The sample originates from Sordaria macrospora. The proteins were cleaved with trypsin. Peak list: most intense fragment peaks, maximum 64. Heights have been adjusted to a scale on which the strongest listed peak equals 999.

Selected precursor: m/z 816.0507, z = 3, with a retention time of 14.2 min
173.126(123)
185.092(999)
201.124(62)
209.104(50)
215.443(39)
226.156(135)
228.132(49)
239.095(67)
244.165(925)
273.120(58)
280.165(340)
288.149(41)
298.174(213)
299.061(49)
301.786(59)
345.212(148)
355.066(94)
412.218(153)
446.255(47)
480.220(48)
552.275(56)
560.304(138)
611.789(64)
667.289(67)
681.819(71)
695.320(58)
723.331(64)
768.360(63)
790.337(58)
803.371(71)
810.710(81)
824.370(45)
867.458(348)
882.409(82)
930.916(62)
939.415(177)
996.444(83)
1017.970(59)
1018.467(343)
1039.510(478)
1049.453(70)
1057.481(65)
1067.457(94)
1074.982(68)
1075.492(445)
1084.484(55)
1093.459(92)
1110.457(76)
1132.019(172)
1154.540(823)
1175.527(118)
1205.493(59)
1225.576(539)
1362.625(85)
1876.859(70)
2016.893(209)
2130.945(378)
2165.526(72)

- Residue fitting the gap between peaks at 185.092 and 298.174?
  Gap of 113.082 observed, consistent with residue mass 113.084 for leucine or isoleucine (L/I).

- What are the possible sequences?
  PSINGTNGTNGAHAN[+0.9840]GDGHINTTPK
Match probability: 99%

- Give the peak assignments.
  173.13 [int. SI-CO], 185.09 [b_2], 201.12 [int. SI], 209.10 [int. AH], 226.16 [y_2-H2O], 228.13 [int. IN], 244.17 [y_2], 273.12 [int. NGT], 280.17 [b_3-H2O], 298.17 [b_3], 345.21 [y_3], 412.22 [b_4], 446.26 [y_4], 552.28 [b_6-H2O], 560.30 [y_5], 681.82 [y_13^2], 695.32 [b_15-H2O^2], 723.33 [b_8-H2O], 790.34 [b_17^2], 867.46 [y_8], 939.42 [b_10-NH3], 996.44 [b_11-NH3], 1017.97 [y_21^2], 1039.51 [y_10], 1067.46 [b_12-NH3], 1074.98 [y_22^2], 1084.48 [b_12], 1093.46 [b_23-NH3^2], 1154.54 [y_11], 1225.58 [y_12], 1362.63 [y_13], 1876.86 [y_19], 2016.89 [y_21-H2O], 2130.95 [y_22-H2O]

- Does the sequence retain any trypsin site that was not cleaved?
  Missed cleavages: none.

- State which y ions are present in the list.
  y2, y3, y4, y5, y8, y10, y11, y12, y13, y19, y21 and y22.

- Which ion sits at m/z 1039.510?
  m/z 1039.510 represents y_10, namely the last 10 residues (GDGHINTTPK), charge 1+.